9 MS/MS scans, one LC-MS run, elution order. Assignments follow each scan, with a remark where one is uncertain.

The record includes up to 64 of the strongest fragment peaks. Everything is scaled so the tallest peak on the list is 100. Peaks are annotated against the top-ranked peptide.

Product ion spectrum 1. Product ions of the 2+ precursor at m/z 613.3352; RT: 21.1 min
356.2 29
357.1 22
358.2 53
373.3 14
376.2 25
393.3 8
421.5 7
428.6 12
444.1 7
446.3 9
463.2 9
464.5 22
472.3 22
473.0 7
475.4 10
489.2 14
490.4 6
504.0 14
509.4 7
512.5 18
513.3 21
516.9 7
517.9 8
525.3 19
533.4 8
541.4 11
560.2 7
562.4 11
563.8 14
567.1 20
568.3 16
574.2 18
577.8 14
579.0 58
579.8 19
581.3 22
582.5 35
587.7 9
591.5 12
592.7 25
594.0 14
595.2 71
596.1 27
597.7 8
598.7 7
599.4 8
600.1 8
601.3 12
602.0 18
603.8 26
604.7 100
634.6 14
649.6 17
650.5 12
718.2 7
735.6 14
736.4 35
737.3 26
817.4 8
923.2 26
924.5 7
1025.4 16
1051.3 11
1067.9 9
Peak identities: nothing assigned
Peptide matches: unassigned

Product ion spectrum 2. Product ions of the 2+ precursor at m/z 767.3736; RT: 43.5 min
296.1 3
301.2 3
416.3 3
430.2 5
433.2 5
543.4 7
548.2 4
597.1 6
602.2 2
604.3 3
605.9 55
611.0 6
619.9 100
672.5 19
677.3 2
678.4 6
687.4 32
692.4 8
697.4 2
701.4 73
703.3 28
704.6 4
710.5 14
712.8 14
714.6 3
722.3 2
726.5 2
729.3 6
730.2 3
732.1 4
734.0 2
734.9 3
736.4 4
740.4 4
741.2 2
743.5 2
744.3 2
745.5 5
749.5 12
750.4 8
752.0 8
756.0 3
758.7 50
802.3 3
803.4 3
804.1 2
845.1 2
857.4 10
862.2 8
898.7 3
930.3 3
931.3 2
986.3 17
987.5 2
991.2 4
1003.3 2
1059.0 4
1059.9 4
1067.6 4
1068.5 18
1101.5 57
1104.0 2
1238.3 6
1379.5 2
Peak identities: nothing assigned
Peptide matches: not identified

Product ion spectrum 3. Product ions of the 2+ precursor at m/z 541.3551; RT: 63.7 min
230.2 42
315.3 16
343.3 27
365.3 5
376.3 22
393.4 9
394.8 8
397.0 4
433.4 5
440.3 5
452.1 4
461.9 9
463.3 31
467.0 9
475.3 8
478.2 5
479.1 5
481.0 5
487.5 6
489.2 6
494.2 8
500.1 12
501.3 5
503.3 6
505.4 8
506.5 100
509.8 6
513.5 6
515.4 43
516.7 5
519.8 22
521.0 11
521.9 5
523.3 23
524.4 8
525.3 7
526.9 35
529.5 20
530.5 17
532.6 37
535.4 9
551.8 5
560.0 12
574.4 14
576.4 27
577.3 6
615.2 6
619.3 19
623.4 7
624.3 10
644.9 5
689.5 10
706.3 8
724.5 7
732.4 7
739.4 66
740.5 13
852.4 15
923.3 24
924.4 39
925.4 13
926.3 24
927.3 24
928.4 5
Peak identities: nothing assigned
Peptide matches: unidentified

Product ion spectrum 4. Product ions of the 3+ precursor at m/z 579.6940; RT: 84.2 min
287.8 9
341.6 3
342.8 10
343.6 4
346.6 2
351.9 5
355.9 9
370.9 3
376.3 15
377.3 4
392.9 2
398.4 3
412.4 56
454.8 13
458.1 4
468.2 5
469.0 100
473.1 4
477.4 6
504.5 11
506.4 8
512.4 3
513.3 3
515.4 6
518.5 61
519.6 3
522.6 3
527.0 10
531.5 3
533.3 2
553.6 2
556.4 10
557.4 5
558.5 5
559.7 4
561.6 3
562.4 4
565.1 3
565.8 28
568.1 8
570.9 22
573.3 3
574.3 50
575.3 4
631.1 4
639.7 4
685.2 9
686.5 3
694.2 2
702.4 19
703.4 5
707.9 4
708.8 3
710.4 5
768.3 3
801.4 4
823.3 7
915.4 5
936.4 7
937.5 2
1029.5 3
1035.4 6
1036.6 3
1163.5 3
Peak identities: nothing assigned
Peptide matches: unidentified

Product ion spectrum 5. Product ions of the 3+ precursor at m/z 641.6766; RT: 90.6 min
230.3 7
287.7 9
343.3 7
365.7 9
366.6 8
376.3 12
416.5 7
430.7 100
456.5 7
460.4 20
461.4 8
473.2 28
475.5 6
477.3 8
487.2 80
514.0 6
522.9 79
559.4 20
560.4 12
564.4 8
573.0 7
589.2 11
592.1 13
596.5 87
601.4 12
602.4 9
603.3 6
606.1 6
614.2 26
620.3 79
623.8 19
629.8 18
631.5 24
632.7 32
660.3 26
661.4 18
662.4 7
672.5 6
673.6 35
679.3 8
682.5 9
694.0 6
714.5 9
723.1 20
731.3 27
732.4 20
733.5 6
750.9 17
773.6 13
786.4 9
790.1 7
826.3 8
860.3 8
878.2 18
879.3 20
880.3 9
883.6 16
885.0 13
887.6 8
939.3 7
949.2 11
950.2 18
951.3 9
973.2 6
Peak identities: nothing assigned
Peptide matches: not identified

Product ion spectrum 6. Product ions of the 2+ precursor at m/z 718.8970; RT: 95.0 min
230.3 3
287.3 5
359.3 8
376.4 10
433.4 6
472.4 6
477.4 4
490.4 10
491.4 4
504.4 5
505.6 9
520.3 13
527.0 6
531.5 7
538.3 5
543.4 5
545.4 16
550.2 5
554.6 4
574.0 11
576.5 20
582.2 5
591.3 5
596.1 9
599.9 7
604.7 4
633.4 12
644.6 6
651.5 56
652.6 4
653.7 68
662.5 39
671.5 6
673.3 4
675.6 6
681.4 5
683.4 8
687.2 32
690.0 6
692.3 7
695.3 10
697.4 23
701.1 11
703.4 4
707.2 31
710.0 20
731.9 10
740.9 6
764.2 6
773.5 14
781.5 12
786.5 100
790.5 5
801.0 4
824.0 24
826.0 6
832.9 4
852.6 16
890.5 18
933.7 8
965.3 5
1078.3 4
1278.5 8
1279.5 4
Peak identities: nothing assigned
Peptide matches: unidentified

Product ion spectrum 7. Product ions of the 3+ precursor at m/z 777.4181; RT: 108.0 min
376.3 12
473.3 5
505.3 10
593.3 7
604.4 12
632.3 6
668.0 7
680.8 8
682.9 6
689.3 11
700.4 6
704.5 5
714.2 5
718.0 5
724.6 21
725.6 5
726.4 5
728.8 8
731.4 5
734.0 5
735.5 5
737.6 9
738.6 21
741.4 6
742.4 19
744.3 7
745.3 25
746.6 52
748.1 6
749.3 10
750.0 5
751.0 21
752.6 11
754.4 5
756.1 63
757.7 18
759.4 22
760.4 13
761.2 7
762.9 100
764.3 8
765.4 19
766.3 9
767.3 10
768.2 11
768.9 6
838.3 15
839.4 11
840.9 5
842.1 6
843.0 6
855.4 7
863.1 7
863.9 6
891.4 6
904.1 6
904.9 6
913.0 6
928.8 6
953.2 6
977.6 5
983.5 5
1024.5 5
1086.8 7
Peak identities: nothing assigned
Peptide matches: no reliable match

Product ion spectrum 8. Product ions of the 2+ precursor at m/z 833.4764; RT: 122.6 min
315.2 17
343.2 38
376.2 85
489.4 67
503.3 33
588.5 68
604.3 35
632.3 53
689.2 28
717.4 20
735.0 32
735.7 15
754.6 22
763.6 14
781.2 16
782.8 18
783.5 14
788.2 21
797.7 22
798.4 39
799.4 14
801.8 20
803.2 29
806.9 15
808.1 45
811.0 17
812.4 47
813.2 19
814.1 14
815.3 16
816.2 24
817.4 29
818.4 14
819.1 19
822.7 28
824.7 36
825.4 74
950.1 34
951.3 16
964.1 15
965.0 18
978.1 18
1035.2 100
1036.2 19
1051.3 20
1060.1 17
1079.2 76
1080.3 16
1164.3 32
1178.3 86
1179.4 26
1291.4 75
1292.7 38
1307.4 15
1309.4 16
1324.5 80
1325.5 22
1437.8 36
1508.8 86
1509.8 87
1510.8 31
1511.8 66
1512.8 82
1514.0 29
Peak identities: nothing assigned
Peptide matches: no peptide assigned

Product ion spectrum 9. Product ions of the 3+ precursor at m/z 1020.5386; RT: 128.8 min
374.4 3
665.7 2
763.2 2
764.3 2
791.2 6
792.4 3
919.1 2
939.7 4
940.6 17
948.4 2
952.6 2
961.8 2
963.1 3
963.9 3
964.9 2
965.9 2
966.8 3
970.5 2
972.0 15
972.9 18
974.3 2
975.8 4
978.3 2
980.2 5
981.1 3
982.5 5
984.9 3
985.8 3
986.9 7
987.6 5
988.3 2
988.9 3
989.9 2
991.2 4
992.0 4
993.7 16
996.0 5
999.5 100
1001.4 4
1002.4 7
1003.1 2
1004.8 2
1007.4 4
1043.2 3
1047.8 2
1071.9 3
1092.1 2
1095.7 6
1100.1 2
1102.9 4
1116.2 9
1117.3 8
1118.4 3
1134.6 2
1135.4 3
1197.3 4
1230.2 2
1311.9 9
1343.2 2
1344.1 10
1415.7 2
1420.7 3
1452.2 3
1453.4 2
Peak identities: nothing assigned
Peptide matches: unassigned

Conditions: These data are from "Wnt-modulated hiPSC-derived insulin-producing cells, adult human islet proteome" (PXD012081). Derived from Homo sapiens. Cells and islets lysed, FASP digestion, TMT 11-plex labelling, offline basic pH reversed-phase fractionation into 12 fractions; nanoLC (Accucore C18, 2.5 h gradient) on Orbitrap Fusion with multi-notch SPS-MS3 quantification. Sample details: run type: fraction series; material: hiPSC-derived pancreatic endocrine cells and adult pancreatic islets (mixed in TMT pool); extract: basic pH reversed-phase peptide fraction. The digesting enzyme was trypsin. Instrument used: Orbitrap Fusion. Fragmentation used: CID. The fragment scans are low resolution (about ±0.5 m/z).